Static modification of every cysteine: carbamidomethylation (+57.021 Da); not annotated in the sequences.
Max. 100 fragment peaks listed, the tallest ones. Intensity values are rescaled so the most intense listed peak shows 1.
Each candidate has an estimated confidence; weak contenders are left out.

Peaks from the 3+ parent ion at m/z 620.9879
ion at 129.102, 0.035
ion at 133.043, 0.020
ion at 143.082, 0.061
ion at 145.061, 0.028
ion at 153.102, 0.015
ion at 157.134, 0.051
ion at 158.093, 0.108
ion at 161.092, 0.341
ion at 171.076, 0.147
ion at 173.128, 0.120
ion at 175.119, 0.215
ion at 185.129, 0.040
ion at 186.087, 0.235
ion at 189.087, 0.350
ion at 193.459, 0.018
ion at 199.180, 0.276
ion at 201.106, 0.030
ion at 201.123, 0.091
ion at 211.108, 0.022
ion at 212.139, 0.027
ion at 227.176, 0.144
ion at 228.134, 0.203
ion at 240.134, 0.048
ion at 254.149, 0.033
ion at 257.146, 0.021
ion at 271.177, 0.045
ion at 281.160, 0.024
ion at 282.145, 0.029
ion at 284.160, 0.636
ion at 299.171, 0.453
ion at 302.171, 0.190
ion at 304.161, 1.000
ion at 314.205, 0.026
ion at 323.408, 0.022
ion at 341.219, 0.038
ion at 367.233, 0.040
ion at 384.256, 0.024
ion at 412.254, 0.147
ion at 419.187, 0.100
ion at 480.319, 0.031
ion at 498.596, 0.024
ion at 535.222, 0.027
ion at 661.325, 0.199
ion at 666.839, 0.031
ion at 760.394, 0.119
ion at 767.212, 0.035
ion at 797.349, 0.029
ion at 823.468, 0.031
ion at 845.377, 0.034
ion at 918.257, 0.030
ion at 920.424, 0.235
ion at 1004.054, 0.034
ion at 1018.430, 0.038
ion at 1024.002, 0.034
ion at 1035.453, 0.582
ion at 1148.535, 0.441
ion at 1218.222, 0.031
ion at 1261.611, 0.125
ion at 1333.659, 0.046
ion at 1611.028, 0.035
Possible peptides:
- TSLLNALLDCVNKDER [almost certain]
Mods: only the fixed ones
Elemental formula: C77H133N23O28S
Calculated mass: 1859.9411 Da
Intensity explained: 88%
Bond coverage: 12 of 15
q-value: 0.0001
Precursor neutral mass: 1859.942 Da
Order not fixed by the main ion series: T1-S2, L4-N5, N12-K13
Fragment matches:
133.043	C(cam) immonium
157.134	int. AL-CO
158.093	y1-NH3
161.092	a2
171.076	b2-H2O
173.128	int. SL-CO
175.119	y1
185.129	int. AL
186.087	int. NA
189.087	b2
199.180	int. LL-CO
201.123	int. SL
227.176	int. LL
228.134	int. LN
284.160	b3-H2O
299.171	int. LNA
302.171	b3
304.161	y2
314.205	int. SLL
341.219	int. LLN
412.254	int. LLNA
419.187	y3
661.325	y5
666.839	y11^2+
760.394	y6
920.424	y7
1018.430	y8-NH3
1035.453	y8
1148.535	y9
1261.611	y10

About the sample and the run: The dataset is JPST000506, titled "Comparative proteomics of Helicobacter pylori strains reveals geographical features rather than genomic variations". Recorded for this sample: organism: Helicobacter pylori. Digestion was done with trypsin.